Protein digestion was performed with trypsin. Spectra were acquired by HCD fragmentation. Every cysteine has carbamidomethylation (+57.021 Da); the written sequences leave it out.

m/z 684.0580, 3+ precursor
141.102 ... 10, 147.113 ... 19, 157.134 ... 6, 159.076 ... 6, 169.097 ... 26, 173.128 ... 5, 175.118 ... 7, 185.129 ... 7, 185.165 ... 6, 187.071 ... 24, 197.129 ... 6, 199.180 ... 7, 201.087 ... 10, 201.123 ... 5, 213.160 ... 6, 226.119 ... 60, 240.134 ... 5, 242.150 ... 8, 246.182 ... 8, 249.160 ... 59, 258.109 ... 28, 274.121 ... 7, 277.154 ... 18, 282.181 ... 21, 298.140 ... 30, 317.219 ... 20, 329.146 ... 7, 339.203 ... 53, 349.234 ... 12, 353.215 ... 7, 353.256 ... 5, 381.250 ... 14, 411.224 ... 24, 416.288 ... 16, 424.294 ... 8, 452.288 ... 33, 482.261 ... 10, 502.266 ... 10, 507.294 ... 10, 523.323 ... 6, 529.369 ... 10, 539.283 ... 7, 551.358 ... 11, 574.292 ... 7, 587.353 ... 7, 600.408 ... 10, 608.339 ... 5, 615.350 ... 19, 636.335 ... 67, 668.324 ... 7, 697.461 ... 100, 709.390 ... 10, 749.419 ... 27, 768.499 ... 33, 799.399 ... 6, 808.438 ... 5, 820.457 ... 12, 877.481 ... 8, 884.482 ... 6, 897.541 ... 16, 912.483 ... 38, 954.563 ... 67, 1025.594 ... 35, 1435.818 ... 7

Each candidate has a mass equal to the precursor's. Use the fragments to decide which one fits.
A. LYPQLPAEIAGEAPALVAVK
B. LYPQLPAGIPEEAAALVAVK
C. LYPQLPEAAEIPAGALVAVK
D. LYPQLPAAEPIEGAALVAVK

Answer: A, LYPQLPAEIAGEAPALVAVK. Number of matched b and y ions: 17 for A, 10 for B, 11 for C and 10 for D.

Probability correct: 99%
Assigned peaks: y1 at 147.113, y2 at 246.182, y3 at 317.219, y4 at 416.288, y5 at 529.369, y6 at 600.408, y7 at 697.461, y7^2 at 349.234, y8 at 768.499, y9 at 897.541, y10 at 954.563, y11 at 1025.594, y15 at 1435.818, b2 at 277.154, b4 at 502.266, b5 at 615.350, b8 at 912.483, a2 at 249.160, a5 at 587.353, a8 at 884.482, int PA-CO at 141.102, int IA-CO at 157.134, int GE-CO at 159.076, int PA at 169.097, int IA at 185.129, int LV-CO at 185.165, int GE at 187.071, int AE at 201.087, int LV at 213.160, int PQ at 226.119, int APA at 240.134, int QL at 242.150, int AGE at 258.109, int LPA at 282.181, int PAE at 298.140, int AGEA at 329.146, int PQL at 339.203, int PALV at 381.250, int LPAE at 411.224, int PALVA at 452.288, int PAEIA at 482.261, int PQLPA at 507.294, int PAEIAG at 539.283, int PALVAV at 551.358, int PQLPAE at 636.335